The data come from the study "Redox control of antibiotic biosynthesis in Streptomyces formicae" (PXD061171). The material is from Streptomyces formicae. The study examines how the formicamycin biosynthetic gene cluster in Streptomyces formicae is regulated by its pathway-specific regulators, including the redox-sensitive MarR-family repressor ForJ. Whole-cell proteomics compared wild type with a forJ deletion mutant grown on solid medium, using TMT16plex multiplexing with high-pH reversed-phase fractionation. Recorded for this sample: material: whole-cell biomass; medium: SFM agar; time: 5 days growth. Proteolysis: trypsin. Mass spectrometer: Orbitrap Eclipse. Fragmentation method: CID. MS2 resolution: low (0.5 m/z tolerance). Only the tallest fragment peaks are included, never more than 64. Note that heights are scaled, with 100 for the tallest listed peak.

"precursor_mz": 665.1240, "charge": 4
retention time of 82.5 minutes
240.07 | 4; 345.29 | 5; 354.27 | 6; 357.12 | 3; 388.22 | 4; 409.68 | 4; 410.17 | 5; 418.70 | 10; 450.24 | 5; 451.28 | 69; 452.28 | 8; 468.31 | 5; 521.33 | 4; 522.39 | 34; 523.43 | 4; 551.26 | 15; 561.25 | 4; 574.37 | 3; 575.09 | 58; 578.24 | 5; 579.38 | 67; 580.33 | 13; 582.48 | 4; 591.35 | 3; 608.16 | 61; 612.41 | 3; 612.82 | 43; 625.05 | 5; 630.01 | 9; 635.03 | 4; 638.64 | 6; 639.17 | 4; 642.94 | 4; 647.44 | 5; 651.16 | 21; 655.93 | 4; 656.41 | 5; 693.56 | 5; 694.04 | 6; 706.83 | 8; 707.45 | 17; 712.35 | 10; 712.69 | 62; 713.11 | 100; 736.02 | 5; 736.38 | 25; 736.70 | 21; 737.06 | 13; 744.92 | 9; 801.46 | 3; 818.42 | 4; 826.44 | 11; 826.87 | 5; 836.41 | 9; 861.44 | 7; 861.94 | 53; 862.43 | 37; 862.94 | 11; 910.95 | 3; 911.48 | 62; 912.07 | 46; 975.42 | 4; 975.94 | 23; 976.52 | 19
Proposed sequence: [TMTpro]-K[TMTpro]FFDGLGDYAVEQGAK[TMTpro] (0.99)
Mods: a TMTpro tag on the N-terminus, a TMTpro tag on K1 and a TMTpro tag on K16
Elemental formula: C104[13C]21H192N22[15N]6O34
Theoretical neutral mass: 2656.4682 Da
Error: -0.5 ppm
Explained intensity: 40%
Cleavages seen: 9 of 15
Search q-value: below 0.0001
Protein: Aspartate--tRNA ligase (aspS, A0A291QBJ1)
Precursor neutral mass: 2656.467 Da
Assigned peaks: 451.28 y1, 579.38 y3, 911.48 b11++, 861.94 b10++, 522.39 y2, 736.38 b8-NH3++ or b8-H2O++, 975.94 b12++, 707.45 y4, 580.33 y3 isotope, 826.44 b9++, 418.70 y5++, 836.41 y5, 744.92 b8++, 452.28 y1 isotope, 354.27 y4++, 468.31 y6++, 523.43 y2 isotope, 818.42 y5-H2O, 642.94 y9++